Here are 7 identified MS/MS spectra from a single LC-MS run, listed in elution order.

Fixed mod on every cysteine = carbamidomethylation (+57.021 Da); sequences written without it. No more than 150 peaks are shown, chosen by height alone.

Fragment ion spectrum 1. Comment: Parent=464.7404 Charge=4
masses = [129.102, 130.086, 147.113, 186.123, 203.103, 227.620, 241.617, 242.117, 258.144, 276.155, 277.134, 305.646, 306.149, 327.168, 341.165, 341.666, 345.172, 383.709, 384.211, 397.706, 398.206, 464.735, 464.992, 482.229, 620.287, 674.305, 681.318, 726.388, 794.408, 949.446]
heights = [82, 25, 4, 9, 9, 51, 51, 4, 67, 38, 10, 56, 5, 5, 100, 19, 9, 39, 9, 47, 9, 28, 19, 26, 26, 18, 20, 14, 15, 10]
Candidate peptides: {"RMGHAGAIISGGKGTADEK": 0.99}
Assigned peaks:
129.102: y1-H2O
130.086: y1-NH3
147.113: y1
186.123: int(GK)
241.617: b4^2+
242.117: b4^2+ iso1
258.144: y2-H2O
276.155: y2
277.134: b5^2+
305.646: b6^2+
306.149: b6^2+ iso1
341.165: b7^2+
341.666: b7^2+ iso1
345.172: b3
397.706: b8^2+
398.206: b8^2+ iso1
482.229: b4
620.287: y6
681.318: b7
794.408: b8
949.446: y10

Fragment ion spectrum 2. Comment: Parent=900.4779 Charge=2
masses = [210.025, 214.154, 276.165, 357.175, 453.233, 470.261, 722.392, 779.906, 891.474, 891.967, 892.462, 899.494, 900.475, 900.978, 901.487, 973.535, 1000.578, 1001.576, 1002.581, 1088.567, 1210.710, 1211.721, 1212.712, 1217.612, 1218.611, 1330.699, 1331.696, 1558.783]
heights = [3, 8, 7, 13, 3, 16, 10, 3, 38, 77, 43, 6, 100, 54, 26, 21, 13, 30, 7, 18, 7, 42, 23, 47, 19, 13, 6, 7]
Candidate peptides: {"QIDLIEDGGKVVQETR": 0.90}
Assigned peaks:
214.154: a2
276.165: y2
357.175: b3
453.233: b4-NH3
470.261: b4
722.392: y13^2+
779.906: y14^2+
891.474: precursor-H2O^2+
891.967: precursor-NH3^2+
892.462: precursor-NH3^2+ iso1
900.475: precursor^2+
900.978: precursor^2+ iso1
901.487: precursor^2+ iso2
973.535: y9
1088.567: y10
1217.612: y11
1218.611: y11 iso1
1330.699: y12
1331.696: y12 iso1
1558.783: y14

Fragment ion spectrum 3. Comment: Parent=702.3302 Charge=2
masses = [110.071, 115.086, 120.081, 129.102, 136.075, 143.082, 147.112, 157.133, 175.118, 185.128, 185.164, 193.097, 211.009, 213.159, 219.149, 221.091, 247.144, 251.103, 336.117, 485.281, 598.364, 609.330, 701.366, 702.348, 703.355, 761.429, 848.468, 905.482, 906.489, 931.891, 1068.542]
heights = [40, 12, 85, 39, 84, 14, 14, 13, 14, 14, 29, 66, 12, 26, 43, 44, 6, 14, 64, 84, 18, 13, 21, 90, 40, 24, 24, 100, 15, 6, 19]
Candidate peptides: {"GYDYGSYLPNVR": 0.99}
Assigned peaks:
136.075: immonium Y
175.118: y1
193.097: a2
221.091: b2
251.103: int(SY)
336.117: b3
485.281: y4
598.364: y5
761.429: y6
848.468: y7
905.482: y8
906.489: y8 iso1
1068.542: y9

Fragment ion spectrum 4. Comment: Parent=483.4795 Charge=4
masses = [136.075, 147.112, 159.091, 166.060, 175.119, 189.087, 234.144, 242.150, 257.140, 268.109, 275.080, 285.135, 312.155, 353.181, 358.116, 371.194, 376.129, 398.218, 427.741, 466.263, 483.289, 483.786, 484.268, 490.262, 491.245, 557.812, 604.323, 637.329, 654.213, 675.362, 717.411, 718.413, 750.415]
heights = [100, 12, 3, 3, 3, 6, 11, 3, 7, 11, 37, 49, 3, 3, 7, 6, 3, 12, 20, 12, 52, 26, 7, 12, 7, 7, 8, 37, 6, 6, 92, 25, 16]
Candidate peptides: {"NCTYDYLFHPSVSISK": 0.99}
Assigned peaks:
136.075: immonium Y
147.112: y1
234.144: y2
257.140: int(FH-CO)
275.080: b2
285.135: int(FH)
358.116: b3-H2O
371.194: int(PSVS)
376.129: b3
398.218: int(LFH)
427.741: y8^2+
557.812: y10^2+
654.213: b5
717.411: y7
718.413: y7 iso1

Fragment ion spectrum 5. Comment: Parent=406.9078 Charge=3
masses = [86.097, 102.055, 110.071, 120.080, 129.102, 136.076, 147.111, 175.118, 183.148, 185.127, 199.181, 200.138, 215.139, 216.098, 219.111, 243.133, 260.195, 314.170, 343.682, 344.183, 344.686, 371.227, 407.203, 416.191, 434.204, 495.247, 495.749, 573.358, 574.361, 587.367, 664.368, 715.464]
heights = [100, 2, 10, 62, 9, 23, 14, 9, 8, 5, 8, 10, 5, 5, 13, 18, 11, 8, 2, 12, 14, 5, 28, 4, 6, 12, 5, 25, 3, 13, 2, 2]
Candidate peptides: {"FASQIVALELK": 0.99}
Assigned peaks:
86.097: immonium L/I
102.055: immonium E
120.080: immonium F
129.102: y1-H2O
147.111: y1
185.127: int(AL)
215.139: int(LE-CO)
216.098: int(SQ)
219.111: b2
243.133: int(LE)
260.195: y2
314.170: int(ALE)
371.227: y3-H2O
416.191: b4-H2O
434.204: b4
573.358: y5
574.361: y5 iso1

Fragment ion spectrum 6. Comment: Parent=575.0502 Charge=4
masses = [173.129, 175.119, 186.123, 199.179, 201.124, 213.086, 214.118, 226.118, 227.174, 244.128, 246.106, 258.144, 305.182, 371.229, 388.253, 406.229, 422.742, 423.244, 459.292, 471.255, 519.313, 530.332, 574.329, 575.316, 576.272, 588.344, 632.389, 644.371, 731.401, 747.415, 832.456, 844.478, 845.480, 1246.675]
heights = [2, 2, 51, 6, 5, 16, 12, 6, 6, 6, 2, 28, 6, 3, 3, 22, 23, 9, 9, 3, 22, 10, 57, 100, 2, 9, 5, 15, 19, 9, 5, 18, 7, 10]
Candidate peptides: {"TGSLYAYQHYGVIPDILTSAK": 0.90}
Assigned peaks:
201.124: y2-NH3
246.106: b3
258.144: int(GSL)
305.182: y3
406.229: y4
422.742: y8^2+
423.244: y8^2+ iso1
519.313: y5
632.389: y6
747.415: y7
844.478: y8
845.480: y8 iso1

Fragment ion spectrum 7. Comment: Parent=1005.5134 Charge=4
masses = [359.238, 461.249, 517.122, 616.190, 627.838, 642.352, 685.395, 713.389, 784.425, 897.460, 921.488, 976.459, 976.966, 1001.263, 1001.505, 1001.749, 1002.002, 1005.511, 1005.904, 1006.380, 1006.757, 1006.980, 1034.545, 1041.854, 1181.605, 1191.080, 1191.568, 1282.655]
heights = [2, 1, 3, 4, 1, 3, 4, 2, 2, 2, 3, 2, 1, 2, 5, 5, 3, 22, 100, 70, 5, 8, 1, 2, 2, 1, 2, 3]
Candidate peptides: {"NIGQHALYPLFIASLAETKLDDVAEECVHAAPADLAR": 0.90}
Assigned peaks:
359.238: y3
461.249: y9^2+
627.838: b11^2+
642.352: y6
713.389: y7
784.425: y8
897.460: b8
921.488: y9
976.459: y18^2+
976.966: y18^2+ iso1
1001.263: precursor-NH3^4+
1005.511: precursor^4+
1034.545: b19^2+
1191.080: y22^2+
1282.655: b24-NH3^2+

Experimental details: Source species: Pseudomonas putida KT2440. Recorded for this sample: strain: PaW85 (KT2440 isogenic); material: whole cells; genotype: rluA deletion; medium: M9 glucose + casamino acids; time: mid-log phase. Digestion enzyme: trypsin. Instrument for these spectra: LTQ Orbitrap XL.